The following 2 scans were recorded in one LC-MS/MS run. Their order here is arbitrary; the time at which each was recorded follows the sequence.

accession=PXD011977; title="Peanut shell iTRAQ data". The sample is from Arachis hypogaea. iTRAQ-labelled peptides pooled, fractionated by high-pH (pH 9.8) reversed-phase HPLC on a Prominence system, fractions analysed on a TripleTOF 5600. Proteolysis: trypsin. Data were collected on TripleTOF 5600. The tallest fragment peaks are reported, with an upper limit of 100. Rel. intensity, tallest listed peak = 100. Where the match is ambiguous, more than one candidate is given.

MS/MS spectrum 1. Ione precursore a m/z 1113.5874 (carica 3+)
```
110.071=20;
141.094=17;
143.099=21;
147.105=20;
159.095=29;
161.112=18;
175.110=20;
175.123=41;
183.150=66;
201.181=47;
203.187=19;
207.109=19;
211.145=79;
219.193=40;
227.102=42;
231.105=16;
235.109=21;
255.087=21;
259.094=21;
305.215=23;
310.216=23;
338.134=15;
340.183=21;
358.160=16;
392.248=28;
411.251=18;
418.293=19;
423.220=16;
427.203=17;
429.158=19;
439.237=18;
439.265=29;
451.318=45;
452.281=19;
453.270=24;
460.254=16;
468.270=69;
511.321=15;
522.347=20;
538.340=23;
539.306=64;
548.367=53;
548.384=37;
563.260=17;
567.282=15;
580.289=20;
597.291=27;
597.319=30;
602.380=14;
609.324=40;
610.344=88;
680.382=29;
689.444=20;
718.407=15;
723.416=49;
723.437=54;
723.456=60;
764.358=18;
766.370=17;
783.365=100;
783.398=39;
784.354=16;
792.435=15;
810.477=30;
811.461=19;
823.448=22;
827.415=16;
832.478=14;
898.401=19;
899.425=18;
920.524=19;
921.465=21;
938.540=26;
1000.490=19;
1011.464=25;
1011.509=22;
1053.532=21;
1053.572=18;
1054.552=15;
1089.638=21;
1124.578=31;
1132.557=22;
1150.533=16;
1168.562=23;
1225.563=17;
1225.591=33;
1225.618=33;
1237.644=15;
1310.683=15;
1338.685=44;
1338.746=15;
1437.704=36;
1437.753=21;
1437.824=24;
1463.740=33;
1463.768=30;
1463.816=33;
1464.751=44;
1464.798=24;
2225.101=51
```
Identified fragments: 783.37 [y7+], 610.34 [b3+], 468.27 [b1+], 539.31 [b2+], 723.44 [b4+], 1338.69 [b10+], 1464.75 [y13+ M+1], 1225.59 [b9+], 1463.74 [y13+], 1124.58 [y10+], 597.32 [y5+], 810.48 [b5+], 938.54 [b6+], 453.27 [int(PEIL)], 1168.56 [b8+], 1053.53 [b7+], 340.18 [int(PEI)], 1437.75 [b11+], 580.29 [y5-NH3+], 110.07 [imm. H], 898.40 [y8+], 920.52 [b6-H2O+], 460.25 [y4+], 511.32 [a2+], 1237.64 [y11+], 1310.68 [a10+]
Best match: (itraq8)-YAAISQDN(deam)GLVPIVEPEILLDGEHGIDR (confidence 0.98)
Elution time: 52.4 minutes

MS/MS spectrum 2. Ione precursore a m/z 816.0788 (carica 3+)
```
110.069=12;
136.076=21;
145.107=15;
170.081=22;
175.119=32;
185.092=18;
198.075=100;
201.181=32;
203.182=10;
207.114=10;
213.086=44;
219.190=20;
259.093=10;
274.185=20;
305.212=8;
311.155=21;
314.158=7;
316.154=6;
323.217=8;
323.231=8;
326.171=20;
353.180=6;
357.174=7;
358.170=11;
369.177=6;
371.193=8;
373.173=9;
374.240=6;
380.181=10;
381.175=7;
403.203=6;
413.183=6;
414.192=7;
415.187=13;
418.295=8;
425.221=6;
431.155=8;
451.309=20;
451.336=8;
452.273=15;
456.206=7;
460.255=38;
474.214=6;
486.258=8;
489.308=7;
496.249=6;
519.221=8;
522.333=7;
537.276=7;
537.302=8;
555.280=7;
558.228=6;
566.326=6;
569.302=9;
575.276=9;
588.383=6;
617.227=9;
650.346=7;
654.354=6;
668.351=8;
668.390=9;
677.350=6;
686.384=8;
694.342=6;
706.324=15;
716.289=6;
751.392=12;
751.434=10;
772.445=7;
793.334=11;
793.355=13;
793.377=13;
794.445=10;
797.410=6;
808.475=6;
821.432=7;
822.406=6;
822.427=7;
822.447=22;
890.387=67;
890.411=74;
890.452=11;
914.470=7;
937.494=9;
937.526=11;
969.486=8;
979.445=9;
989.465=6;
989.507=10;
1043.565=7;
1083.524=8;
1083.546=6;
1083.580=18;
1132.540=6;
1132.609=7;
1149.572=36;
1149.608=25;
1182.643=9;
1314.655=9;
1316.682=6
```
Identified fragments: 890.41 [y8+], 460.26 [y4+], 175.12 [y1+], 274.19 [y2+], 326.17 [int(PDI)], 706.32 [y6+], 793.36 [y7+], 575.28 [y5+], 569.30 [b6-H2O+], 617.23 [int(PSMDGE)], 373.17 [int(GSEV)], 1314.66 [y12+], 686.38 [b7+], 668.35 [b7-H2O+], 486.26 [b5+], 1043.57 [b10-H2O+], 914.47 [b9+], 1132.61 [b11+], 369.18 [b4-H2O+], 316.15 [int(SEV)], 822.41 [y15-H2O++], 989.47 [y9+]
Best match: IGSEVTVVEFAPDIVPSMDGEVR (confidence 0.99)
Elution time: 48.2 minutes